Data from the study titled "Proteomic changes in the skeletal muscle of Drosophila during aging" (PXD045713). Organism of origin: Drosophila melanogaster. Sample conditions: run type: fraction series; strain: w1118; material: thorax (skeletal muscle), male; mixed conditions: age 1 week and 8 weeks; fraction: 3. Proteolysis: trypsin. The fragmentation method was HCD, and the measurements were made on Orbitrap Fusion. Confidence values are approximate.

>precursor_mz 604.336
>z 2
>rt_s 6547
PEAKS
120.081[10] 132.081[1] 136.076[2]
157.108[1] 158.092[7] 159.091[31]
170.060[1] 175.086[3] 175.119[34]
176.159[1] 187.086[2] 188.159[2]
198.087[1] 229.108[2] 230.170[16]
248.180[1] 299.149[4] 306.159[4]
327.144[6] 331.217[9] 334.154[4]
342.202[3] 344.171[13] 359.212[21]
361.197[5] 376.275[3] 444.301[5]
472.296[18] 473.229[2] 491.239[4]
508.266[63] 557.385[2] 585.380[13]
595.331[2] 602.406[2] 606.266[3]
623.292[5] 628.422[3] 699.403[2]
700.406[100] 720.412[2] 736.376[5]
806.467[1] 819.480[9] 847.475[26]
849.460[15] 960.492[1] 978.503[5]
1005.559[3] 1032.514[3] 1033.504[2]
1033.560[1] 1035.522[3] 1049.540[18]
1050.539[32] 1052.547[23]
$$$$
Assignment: [TMT6plex]-ELLDFWR (confidence 99%)
Intensity explained: 77% | Bonds covered: 6 of 6 | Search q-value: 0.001 | Protein match: Endonuclease G inhibitor, isoform A (EndoGI, Q9V3V9) | Taxon: Drosophila melanogaster
Matched peaks:
m/z 120.08: immonium F
m/z 157.11: y1-H2O
m/z 158.09: y1-NH3
m/z 159.09: immonium W
m/z 175.12: y1
m/z 230.17: tag ion
m/z 306.16: FW-CO internal
m/z 331.22: a1
m/z 334.15: FW internal
m/z 342.20: LLD internal
m/z 344.17: y2-NH3
m/z 359.21: b1
m/z 361.20: y2
m/z 444.30: a2
m/z 472.30: b2
m/z 491.24: y3-NH3
m/z 508.27: y3
m/z 557.39: a3
m/z 585.38: b3
m/z 595.33: prec-H2O^2+
m/z 606.27: y4-NH3
m/z 623.29: y4
m/z 700.41: b4
m/z 736.38: y5
m/z 819.48: a5
m/z 847.48: b5
m/z 849.46: y6
m/z 1005.56: a6
m/z 1033.56: b6